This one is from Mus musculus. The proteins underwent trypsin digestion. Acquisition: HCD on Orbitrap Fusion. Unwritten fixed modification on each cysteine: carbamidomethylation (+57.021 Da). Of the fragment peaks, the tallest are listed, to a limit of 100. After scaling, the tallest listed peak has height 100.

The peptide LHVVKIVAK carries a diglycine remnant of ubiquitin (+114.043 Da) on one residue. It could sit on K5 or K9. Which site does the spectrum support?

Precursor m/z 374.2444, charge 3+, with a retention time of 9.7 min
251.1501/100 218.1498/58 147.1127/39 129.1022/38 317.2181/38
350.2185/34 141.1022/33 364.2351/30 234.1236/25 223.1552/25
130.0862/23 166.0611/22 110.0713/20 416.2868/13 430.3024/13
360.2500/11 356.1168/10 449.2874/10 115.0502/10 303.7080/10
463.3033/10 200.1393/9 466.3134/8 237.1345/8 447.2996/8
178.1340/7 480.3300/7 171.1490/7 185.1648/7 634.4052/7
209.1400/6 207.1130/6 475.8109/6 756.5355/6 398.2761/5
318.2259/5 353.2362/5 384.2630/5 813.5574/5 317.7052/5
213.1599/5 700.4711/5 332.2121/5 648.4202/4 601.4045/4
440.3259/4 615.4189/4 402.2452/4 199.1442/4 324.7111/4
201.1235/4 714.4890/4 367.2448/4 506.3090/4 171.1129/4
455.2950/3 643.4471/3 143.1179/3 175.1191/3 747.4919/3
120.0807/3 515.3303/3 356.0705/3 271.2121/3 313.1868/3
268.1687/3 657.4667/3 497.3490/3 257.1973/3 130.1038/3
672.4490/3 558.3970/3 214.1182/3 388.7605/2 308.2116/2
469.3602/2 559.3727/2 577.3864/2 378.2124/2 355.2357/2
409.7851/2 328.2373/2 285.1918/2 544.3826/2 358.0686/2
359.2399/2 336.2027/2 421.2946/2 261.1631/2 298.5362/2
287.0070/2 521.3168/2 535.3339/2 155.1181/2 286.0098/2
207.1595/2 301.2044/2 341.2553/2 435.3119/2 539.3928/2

The modification is assigned to K5: LHVVK[+114.0429]IVAK. Evidence: y1 at 147.1127, y2 at 218.1498 and y3 at 317.2181. Fits K5. Does not fit K9.

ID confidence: 0.99
Annotated peaks: b2 at 251.1501 | y2 at 218.1498 | y1 at 147.1127 | y1-H2O at 129.1022 | y3 at 317.2181 | b3 at 350.2185 | a2 at 223.1552 | y1-NH3 at 130.0862 | H immonium at 110.0713 | y4 at 430.3024 | b4 at 449.2874 | y2-H2O at 200.1393 | int HV at 237.1345 | int VV-CO at 171.1490 | int IV-CO at 185.1648 | int HV-CO at 209.1400 | int IV at 213.1599 | b3-H2O at 332.2121 | int VV at 199.1442 | y2-NH3 at 201.1235 | int VA at 171.1129 | int VK[+114.0429]I at 455.2950 | int VA-CO at 143.1179 | y1-H2O 13C at 130.1038 | int HVV at 336.2027 | a4 at 421.2946